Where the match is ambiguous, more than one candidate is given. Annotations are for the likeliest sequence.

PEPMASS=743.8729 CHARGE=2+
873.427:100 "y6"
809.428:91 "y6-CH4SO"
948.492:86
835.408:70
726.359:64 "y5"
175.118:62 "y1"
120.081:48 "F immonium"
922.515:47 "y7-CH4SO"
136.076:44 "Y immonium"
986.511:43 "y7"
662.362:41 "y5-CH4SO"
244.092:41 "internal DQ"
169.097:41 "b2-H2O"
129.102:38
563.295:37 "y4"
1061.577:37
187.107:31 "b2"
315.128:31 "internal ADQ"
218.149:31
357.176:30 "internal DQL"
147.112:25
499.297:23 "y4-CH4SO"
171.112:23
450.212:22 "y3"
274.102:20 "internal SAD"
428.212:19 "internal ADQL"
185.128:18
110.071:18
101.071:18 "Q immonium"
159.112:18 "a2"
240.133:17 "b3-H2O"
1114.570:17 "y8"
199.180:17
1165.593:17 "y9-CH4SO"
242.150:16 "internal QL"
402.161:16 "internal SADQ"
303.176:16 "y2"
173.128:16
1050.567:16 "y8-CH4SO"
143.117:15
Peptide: VSADQLFYLM[Oxidation]QR, probability 99%
Elemental formula: C66H103N17O20S; Calculated monoisotopic mass: 1485.7286 Da; Cleavages seen: 9 of 11; Neutral mass: 1485.731 Da

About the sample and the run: Sample conditions: organism: Homo sapiens; material: ancient dental calculus; protein fraction: insoluble (GuHCl). The peptides come from proteins digested with trypsin.